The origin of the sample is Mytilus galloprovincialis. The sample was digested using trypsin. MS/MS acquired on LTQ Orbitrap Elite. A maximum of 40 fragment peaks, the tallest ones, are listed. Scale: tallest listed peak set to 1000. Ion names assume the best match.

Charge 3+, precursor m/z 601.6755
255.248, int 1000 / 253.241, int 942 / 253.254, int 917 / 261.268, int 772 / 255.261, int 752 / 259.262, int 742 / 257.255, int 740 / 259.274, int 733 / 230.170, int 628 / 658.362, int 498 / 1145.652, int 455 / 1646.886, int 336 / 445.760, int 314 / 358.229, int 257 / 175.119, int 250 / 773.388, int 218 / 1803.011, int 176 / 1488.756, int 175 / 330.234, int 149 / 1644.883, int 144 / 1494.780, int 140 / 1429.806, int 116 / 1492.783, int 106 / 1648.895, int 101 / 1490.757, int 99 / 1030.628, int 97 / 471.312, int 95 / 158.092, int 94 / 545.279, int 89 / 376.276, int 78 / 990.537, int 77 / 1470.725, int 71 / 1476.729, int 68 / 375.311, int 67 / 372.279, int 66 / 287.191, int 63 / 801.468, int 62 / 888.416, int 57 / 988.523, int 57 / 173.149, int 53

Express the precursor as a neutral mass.
Neutral mass: 1802.005 Da; formula: (m/z − 1.00728) × 3.

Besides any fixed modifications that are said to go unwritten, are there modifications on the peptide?
Yes, record a TMT 6/10/11-plex tag on the N-terminus and a TMT 6/10/11-plex tag on K4.

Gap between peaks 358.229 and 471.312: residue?
A difference of 113.083 is observed; it matches leucine or isoleucine (L/I), residue mass 113.084.

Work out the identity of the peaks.
y1 +R 175.12 | y5 545.28 | y6 +I 658.36 | y7 +D 773.39 | y8 +D 888.42 | b1 +[TMT6plex]-Q 358.23 | b2 +L 471.31 | b5 +SK[TMT6plex]D 1030.63 | b6 +D 1145.65 | b9 +IGN 1429.81 | y1-NH3 158.09 | a1 330.23 | precursor 1803.01 | tag ion 230.17

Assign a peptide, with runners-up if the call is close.
[TMT6plex]-QLSK[TMT6plex]DDIGNQAR, probability 99%

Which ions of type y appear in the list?
y1, y5, y6, y7 and y8.

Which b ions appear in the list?
b1, b2, b5, b6 and b9.

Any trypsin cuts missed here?
1 found, after K4.